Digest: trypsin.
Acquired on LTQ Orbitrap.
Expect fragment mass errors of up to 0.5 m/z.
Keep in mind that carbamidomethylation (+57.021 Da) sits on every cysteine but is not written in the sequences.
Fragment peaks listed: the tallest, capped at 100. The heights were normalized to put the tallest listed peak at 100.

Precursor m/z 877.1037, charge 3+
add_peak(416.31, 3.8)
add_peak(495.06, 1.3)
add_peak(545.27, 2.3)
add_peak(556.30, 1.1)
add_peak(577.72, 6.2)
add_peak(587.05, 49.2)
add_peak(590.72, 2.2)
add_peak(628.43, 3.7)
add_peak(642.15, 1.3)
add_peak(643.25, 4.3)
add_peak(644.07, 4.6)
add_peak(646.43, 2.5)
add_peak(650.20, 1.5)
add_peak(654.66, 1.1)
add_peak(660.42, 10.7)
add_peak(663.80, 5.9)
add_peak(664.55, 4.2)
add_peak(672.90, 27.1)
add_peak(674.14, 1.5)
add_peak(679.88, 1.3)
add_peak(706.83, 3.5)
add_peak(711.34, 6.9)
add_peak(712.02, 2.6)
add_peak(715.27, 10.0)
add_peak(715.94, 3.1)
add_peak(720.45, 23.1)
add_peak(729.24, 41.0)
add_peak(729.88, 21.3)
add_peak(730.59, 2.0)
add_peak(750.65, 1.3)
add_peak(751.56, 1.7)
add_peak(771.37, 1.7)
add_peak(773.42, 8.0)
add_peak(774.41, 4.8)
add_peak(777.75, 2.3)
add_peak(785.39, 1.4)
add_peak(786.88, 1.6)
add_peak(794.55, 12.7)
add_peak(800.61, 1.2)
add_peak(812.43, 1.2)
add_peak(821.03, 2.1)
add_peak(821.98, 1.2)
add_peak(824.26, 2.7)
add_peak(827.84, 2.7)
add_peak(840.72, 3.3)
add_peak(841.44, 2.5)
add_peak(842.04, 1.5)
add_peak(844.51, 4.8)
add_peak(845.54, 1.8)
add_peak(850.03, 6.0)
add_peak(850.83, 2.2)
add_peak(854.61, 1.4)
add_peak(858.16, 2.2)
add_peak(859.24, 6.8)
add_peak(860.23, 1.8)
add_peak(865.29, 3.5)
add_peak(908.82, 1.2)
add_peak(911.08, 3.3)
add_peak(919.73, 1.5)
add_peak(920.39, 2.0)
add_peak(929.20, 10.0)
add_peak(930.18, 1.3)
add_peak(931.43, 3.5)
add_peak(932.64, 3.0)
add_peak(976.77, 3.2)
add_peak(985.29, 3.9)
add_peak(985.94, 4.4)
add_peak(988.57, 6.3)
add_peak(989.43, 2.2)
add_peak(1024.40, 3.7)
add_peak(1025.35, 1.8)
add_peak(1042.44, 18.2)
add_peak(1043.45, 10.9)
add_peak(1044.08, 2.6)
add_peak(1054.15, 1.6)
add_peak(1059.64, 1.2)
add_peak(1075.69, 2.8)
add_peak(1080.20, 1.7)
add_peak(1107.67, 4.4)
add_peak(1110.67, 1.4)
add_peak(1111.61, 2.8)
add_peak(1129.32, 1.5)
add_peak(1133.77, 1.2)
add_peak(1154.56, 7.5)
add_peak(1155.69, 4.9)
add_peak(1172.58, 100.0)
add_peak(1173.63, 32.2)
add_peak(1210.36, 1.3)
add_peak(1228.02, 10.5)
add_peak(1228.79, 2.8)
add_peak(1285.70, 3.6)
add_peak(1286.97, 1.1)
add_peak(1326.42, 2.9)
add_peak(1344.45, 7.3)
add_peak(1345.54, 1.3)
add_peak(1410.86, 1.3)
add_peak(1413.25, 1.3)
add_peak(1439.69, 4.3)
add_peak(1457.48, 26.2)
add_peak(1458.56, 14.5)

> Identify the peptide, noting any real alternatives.
EVIEHYTGISSQIPSGSAIDEQLR (very high)

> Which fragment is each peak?
416.31 → y3
545.27 → y4
587.05 → y11++
660.42 → y5
672.90 → b12++
720.45 → b13-H2O++ or y20+++
729.24 → b13++
773.42 → y6
774.41 → y6 isotope
794.55 → y15++
850.03 → b16++
929.20 → b18++ or b8
931.43 → y8
988.57 → y9
989.43 → y9 isotope
1024.40 → b9-H2O
1025.35 → b9-H2O isotope
1042.44 → b9
1043.45 → b9 isotope
1075.69 → y10
1107.67 → b21++
1154.56 → y11-H2O
1155.69 → y11-H2O isotope
1172.58 → y11
1173.63 → y11 isotope
1228.02 → b23++
1285.70 → y12
1439.69 → b13-H2O
1457.48 → b13
1458.56 → b13 isotope

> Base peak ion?
The annotation at m/z 1172.58 is y11, which stands for the last 11 residues (PSGSAIDEQLR), charge 1+.